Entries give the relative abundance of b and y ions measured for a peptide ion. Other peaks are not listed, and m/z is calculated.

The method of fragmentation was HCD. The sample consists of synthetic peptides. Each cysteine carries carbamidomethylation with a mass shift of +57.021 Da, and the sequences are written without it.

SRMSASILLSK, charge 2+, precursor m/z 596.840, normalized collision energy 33
147.113 = 298 "y1"
234.145 = 694 "y2"
244.140 = 29 "b2"
310.645 = 21 "b6^2"
347.229 = 219 "y3"
367.187 = 69 "b7^2"
375.181 = 10 "b3"
423.729 = 68 "b8^2"
460.313 = 77 "y4"
462.213 = 11 "b4"
523.787 = 18 "b10^2"
533.250 = 29 "b5"
573.397 = 13 "y5"
620.282 = 315 "b6"
660.429 = 15 "y6"
731.466 = 12 "y7"
733.366 = 932 "b7"
846.450 = 999 "b8"
949.539 = 25 "y9"
959.534 = 363 "b9"
1046.566 = 116 "b10"

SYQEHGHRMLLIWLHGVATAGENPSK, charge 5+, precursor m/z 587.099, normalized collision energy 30
147.113 = 232 "y1"
166.102 = 26 "y3^2"
234.145 = 228 "y2"
251.103 = 77 "b2"
316.156 = 25 "y6^2"
331.198 = 895 "y3"
351.674 = 19 "y7^2"
379.161 = 26 "b3"
445.241 = 542 "y4"
498.226 = 56 "b8^2"
508.204 = 17 "b4"
527.279 = 16 "y15^3"
551.277 = 19 "b13^3"
563.746 = 65 "b9^2"
574.283 = 176 "y5"
584.291 = 55 "y12^2"
620.288 = 218 "b10^2"
631.305 = 951 "y6"
634.658 = 205 "b15^3"
653.665 = 999 "b16^3"
676.830 = 307 "b11^2"
686.688 = 518 "b17^3"
702.342 = 310 "y7"
710.367 = 610 "b18^3"
733.372 = 278 "b12^2"
733.873 = 178 "y14^2"
744.049 = 80 "b19^3"
744.069 = 80 "y20^3"
786.736 = 78 "b21^3"
803.389 = 58 "y8"
826.412 = 172 "b13^2"
874.427 = 53 "y9"
882.954 = 238 "b14^2"
951.483 = 52 "b15^2"

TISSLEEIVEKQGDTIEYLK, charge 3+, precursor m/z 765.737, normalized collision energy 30
147.113 = 150 "y1"
215.139 = 410 "b2"
260.197 = 111 "y2"
302.171 = 56 "b3"
423.260 = 59 "y3"
631.330 = 44 "b6"
832.941 = 87 "y14^2"
897.462 = 154 "y15^2"
938.483 = 97 "y8"
954.004 = 82 "y16^2"
997.520 = 161 "y17^2"
1041.036 = 999 "y18^2"
1066.542 = 99 "y9"
1194.636 = 76 "y10"
1323.679 = 80 "y11"
1422.747 = 64 "y12"

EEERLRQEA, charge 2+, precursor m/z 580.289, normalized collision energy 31
386.725 = 285 "y6^2"
407.214 = 160 "b6^2"
451.246 = 999 "y7^2"
471.244 = 85 "b7^2"
503.257 = 174 "y4"
515.767 = 327 "y8^2"
535.765 = 515 "b8^2"
616.341 = 114 "y5"
813.421 = 86 "b6"

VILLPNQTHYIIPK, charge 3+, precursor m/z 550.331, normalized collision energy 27
147.113 = 6 "y1"
213.160 = 220 "b2"
244.166 = 188 "y2"
326.244 = 93 "b3"
357.250 = 24 "y3"
385.732 = 1 "y6^2"
439.328 = 9 "b4"
470.334 = 5 "y4"
500.285 = 3 "y8^2"
557.306 = 21 "y9^2"
590.330 = 1 "b10^2"
605.833 = 999 "y10^2"
633.397 = 11 "y5"
646.872 = 1 "b11^2"
662.375 = 191 "y11^2"
718.917 = 296 "y12^2"
770.456 = 12 "y6"
775.459 = 27 "y13^2"
871.504 = 14 "y7"
999.562 = 11 "y8"
1113.605 = 6 "y9"
1210.658 = 54 "y10"
1323.742 = 1 "y11"

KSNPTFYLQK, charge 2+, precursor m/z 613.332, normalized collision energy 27
147.113 = 300 "y1"
216.134 = 128 "b2"
275.171 = 204 "y2"
330.177 = 183 "b3"
388.255 = 175 "y3"
419.708 = 57 "b7^2"
448.747 = 96 "y7^2"
476.250 = 57 "b8^2"
505.769 = 71 "y8^2"
528.278 = 52 "b5"
551.319 = 186 "y4"
675.346 = 151 "b6"
698.387 = 116 "y5"
799.435 = 69 "y6"
838.409 = 345 "b7"
896.488 = 877 "y7"
951.493 = 461 "b8"
1010.531 = 420 "y8"
1079.552 = 312 "b9"
1097.563 = 999 "y9"

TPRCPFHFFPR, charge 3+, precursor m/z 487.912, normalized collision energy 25
175.119 = 45 "y1"
199.108 = 6 "b2"
258.123 = 37 "b4^2"
272.172 = 79 "y2"
283.658 = 8 "y4^2"
306.650 = 41 "b5^2"
352.187 = 470 "y5^2"
355.209 = 13 "b3"
380.184 = 49 "b6^2"
419.240 = 325 "y3"
448.713 = 548 "b7^2"
474.248 = 45 "y7^2"
515.240 = 104 "b4"
522.248 = 225 "b8^2"
554.263 = 20 "y8^2"
566.309 = 999 "y4"
595.782 = 70 "b9^2"
612.292 = 9 "b5"
632.314 = 33 "y9^2"
644.308 = 9 "b10^2"
680.840 = 49 "y10^2"
703.367 = 308 "y5"
759.361 = 327 "b6"
850.436 = 16 "y6"
896.420 = 18 "b7"

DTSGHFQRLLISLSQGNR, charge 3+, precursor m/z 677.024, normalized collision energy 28
175.119 = 491 "y1"
217.082 = 204 "b2"
346.183 = 136 "y3"
465.215 = 321 "b8^2"
474.242 = 180 "y4"
498.194 = 129 "b5"
521.757 = 637 "b9^2"
561.274 = 566 "y5"
578.299 = 999 "b10^2"
628.875 = 165 "y11^2"
634.841 = 518 "b11^2"
674.358 = 281 "y6"
678.357 = 427 "b12^2"
692.905 = 399 "y12^2"
734.899 = 100 "b13^2"
761.390 = 831 "y7"
766.439 = 701 "y13^2"
834.968 = 266 "y14^2"
863.479 = 354 "y15^2"
874.474 = 542 "y8"
906.995 = 567 "y16^2"
957.519 = 188 "y17^2"
987.558 = 123 "y9"
1155.591 = 142 "b10"

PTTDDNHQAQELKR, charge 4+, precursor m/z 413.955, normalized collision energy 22
175.119 = 28 "y1"
199.108 = 130 "b2"
208.653 = 211 "y3^2"
273.174 = 7 "y4^2"
303.214 = 69 "y2"
337.189 = 183 "y8^3"
372.722 = 155 "y6^2"
375.204 = 664 "y9^3"
391.159 = 81 "b7^2"
413.546 = 254 "y10^3"
415.182 = 85 "b4"
416.298 = 80 "y3"
436.751 = 191 "y7^2"
451.888 = 73 "y11^3"
455.188 = 73 "b8^2"
485.571 = 999 "y12^3"
490.707 = 59 "b9^2"
493.567 = 8 "b13^3"
505.281 = 96 "y8^2"
519.253 = 894 "y13^3"
530.209 = 237 "b5"
545.341 = 101 "y4"
554.736 = 60 "b10^2"
562.302 = 58 "y9^2"
619.258 = 127 "b11^2"
644.252 = 38 "b6"
673.399 = 22 "y5"
677.329 = 488 "y11^2"
727.853 = 109 "y12^2"
744.436 = 16 "y6"
781.311 = 8 "b7"
872.495 = 9 "y7"
980.407 = 8 "b9"

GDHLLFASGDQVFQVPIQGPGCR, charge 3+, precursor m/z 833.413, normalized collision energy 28
175.119 = 13 "y1"
245.116 = 4 "y4^2"
335.150 = 5 "y2"
337.656 = 7 "y6^2"
392.171 = 5 "y3"
423.199 = 14 "b4"
442.724 = 268 "y8^2"
489.224 = 47 "y4"
492.258 = 59 "y9^2"
507.238 = 31 "b10^2"
536.283 = 34 "b5"
546.245 = 155 "y5"
571.267 = 226 "b11^2"
620.801 = 163 "b12^2"
629.822 = 12 "y11^2"
674.304 = 96 "y6"
683.351 = 39 "b6"
694.336 = 61 "b13^2"
754.388 = 56 "b7"
758.365 = 117 "b14^2"
787.388 = 27 "y7"
807.899 = 61 "b15^2"
841.420 = 24 "b8"
856.426 = 7 "b16^2"
884.441 = 999 "y8"
898.442 = 13 "b9"
983.509 = 122 "y9"
1013.469 = 41 "b10"
1111.568 = 71 "y10"
1141.527 = 111 "b11"
1240.596 = 117 "b12"
1258.636 = 58 "y11"
1357.704 = 7 "y12"
1387.664 = 45 "b13"
1515.723 = 34 "b14"
1614.791 = 54 "b15"

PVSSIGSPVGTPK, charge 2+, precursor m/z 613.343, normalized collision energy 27
147.113 = 36 "y1"
197.128 = 652 "b2"
244.166 = 218 "y2"
284.160 = 240 "b3"
343.198 = 10 "y7^2"
345.213 = 23 "y3"
371.193 = 177 "b4"
402.235 = 43 "y4"
428.250 = 12 "y9^2"
484.277 = 141 "b5"
515.282 = 20 "y11^2"
541.298 = 21 "b6"
564.817 = 18 "y12^2"
598.356 = 129 "y6"
628.330 = 38 "b7"
685.388 = 93 "y7"
742.409 = 671 "y8"
824.451 = 18 "b9"
855.493 = 143 "y9"
942.525 = 177 "y10"
982.520 = 36 "b11"
1029.557 = 999 "y11"
1128.626 = 104 "y12"